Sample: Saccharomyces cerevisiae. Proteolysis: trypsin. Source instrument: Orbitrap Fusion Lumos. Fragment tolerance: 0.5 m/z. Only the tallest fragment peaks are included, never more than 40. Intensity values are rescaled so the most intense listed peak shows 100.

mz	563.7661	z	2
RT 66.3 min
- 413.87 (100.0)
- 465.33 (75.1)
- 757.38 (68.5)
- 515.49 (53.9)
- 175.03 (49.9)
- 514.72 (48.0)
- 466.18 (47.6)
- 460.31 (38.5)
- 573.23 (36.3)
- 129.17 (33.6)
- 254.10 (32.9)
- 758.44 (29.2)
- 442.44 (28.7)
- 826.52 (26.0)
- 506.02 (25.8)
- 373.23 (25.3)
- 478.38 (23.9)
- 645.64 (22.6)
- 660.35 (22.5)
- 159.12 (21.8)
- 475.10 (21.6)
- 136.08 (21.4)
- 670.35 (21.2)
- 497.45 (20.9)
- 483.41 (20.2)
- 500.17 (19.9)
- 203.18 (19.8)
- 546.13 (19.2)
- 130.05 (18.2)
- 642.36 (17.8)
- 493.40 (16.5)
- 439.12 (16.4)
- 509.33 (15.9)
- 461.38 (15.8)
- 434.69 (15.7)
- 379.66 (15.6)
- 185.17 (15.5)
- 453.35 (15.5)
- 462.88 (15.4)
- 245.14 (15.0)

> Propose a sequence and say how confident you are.
TTS[Phospho]PSLSPTR - high, 98%

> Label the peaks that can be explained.
175.03 [y1 or a2], 203.18 [b2], 373.23 [y3], 413.87 [y8-H3PO4^2+], 439.12 [a4], 460.31 [y4], 461.38 [y4 isotope], 462.88 [y8^2+], 514.72 [precursor-H3PO4^2+], 573.23 [y5], 642.36 [y6-H2O], 660.35 [y6], 757.38 [y7], 758.44 [y7 isotope], 826.52 [y8-H3PO4]

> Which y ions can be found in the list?
y3, y4, y5, y6, y7 and y8.